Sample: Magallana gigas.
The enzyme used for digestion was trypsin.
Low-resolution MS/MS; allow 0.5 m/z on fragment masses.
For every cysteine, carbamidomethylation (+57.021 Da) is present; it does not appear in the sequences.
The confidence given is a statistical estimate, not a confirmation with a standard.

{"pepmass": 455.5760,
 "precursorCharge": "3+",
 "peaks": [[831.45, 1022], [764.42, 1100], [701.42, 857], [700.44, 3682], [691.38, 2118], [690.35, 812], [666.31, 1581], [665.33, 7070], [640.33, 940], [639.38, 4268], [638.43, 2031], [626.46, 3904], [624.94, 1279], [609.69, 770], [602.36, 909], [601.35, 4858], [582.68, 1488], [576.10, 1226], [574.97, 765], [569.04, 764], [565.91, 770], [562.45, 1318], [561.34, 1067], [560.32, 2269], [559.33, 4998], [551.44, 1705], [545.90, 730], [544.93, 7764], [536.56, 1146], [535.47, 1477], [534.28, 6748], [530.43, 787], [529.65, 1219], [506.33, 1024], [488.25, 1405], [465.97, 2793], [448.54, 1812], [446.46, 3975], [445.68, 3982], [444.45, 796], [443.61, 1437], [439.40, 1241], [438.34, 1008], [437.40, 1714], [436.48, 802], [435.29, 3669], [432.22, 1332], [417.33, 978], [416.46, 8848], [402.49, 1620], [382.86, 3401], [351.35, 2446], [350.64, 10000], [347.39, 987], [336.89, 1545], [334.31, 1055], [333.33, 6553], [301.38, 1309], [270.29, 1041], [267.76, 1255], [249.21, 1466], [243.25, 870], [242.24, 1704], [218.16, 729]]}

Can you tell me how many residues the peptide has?
Number of residues: 12.

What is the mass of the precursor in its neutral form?
1363.706 Da, where the mass equals 3 times (m/z − 1.00728).

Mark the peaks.
350.64 is b7^2+, 416.46 is b8^2+, 665.33 is y5, 534.28 is y4, 333.33 is y5^2+, 601.35 is b6, 700.44 is b7, 435.29 is y3, 382.86 is y6^2+, 465.97 is b9^2+, 666.31 is y5 isotope, 535.47 is y4 isotope, 488.25 is b5, 301.38 is b6^2+, 267.76 is y4^2+, 439.40 is y7^2+, 764.42 is y6, 831.45 is b8, 602.36 is b6 isotope, 701.42 is b7 isotope, 436.48 is y3 isotope, 609.69 is b11^2+, 565.91 is y10^2+

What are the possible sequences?
1) PHPGVLVMVQCK, confident, 99%

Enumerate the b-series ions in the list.
b5, b6, b7, b8, b9 and b11.

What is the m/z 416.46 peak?
The peak at m/z 416.46 is b8^2+: the first 8 residues (PHPGVLVM), charge 2+.